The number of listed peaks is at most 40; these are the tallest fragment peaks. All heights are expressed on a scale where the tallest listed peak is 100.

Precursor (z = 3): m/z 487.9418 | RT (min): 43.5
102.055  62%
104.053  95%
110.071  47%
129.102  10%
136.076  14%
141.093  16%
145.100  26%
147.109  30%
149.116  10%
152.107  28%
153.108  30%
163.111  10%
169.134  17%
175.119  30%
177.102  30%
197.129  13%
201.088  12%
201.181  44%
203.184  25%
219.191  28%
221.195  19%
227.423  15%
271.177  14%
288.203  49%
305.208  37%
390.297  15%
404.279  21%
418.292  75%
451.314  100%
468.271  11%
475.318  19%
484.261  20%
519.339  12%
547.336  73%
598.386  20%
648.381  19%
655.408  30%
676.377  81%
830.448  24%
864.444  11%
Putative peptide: [iTRAQ8plex]-LEEMGFK[iTRAQ8plex]
Match confidence: 99%
Monoisotopic mass: 1460.8159 Da
Precursor error: -8.4 ppm
Share of listed intensity explained: 51%
Backbone bonds with an ion: 6 of 6
Precursor neutral mass: 1460.804 Da
Peak labels:
mz,ion
451.31,y(1) +K[iTRAQ8plex]
598.39,y(2) +F
655.41,y(3) +G
418.29,b(1) +[iTRAQ8plex]-L
547.34,b(2) +E
676.38,b(3) +E
864.44,b(5) +MG
390.30,a(1)
519.34,a(2)
648.38,a(3)
102.06,imm. E
104.05,imm. M
305.21,intact tag

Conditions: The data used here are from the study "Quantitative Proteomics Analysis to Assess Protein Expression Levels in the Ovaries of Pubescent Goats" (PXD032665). The sample was obtained from Capra hircus. Conditions of this sample: strain: Anhui white goat; material: ovary; itraq mix: prepubertal and pubertal ovaries. The proteins had been digested by trypsin. MS instrument: Q Exactive HF.